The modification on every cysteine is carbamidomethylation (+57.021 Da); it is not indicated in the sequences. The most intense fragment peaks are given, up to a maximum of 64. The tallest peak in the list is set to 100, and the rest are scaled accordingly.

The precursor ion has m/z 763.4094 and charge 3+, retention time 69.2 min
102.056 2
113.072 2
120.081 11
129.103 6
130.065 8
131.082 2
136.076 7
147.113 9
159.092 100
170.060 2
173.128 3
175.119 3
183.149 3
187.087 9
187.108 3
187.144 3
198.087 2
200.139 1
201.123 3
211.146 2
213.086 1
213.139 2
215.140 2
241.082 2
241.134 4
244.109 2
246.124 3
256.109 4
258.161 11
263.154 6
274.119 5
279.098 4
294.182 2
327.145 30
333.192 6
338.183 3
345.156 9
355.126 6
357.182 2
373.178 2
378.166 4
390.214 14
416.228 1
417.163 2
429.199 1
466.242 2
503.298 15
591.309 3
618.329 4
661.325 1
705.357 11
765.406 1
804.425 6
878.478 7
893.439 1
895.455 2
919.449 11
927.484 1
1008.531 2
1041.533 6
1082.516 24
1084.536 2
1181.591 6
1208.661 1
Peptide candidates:
* TIGIGEQIDVPITVFNGTASQK: 30%
* TLGIGEQIDVPITVFNGTASQK: 30%
* another sequence or form: 40%
Mass alone cannot separate the I and L versions.
Fragment ions, taking the likeliest candidate:
102.056 2 immonium E
113.072 2 ?
120.081 11 immonium F
129.103 6 y1-H2O
130.065 8 ?
131.082 2 ?
136.076 7 ?
147.113 9 y1
159.092 100 ?
170.060 2 ?
173.128 3 ?
175.119 3 ?
183.149 3 ?
187.087 9 ?
187.108 3 ?
187.144 3 a2
198.087 2 ?
200.139 1 ?
201.123 3 ?
211.146 2 ?
213.086 1 ?
213.139 2 ?
215.140 2 b2
241.082 2 ?
241.134 4 ?
244.109 2 ?
246.124 3 ?
256.109 4 ?
258.161 11 ?
263.154 6 ?
274.119 5 ?
279.098 4 ?
294.182 2 ?
327.145 30 ?
333.192 6 ?
338.183 3 ?
345.156 9 ?
355.126 6 ?
357.182 2 ?
373.178 2 ?
378.166 4 ?
390.214 14 ?
416.228 1 ?
417.163 2 ?
429.199 1 ?
466.242 2 ?
503.298 15 ?
591.309 3 y6
618.329 4 ?
661.325 1 ?
705.357 11 y7
765.406 1 ?
804.425 6 ?
878.478 7 ?
893.439 1 ?
895.455 2 ?
919.449 11 ?
927.484 1 b9
1008.531 2 ?
1041.533 6 ?
1082.516 24 ?
1084.536 2 ?
1181.591 6 ?
1208.661 1 ?
Likely also present: ASWVYDVSDLGWK (2+), giving 333.192 is y2, 345.156 is b3, 390.214 is y3, 503.298 is y4, 618.329 is y5, 804.425 is y7, 1082.516 is y9, 1181.591 is y10

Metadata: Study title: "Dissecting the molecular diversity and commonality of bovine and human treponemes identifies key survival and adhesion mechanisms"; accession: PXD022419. Sample conditions: material: cell pellet. The proteins were cleaved with trypsin. Instrument: Q Exactive.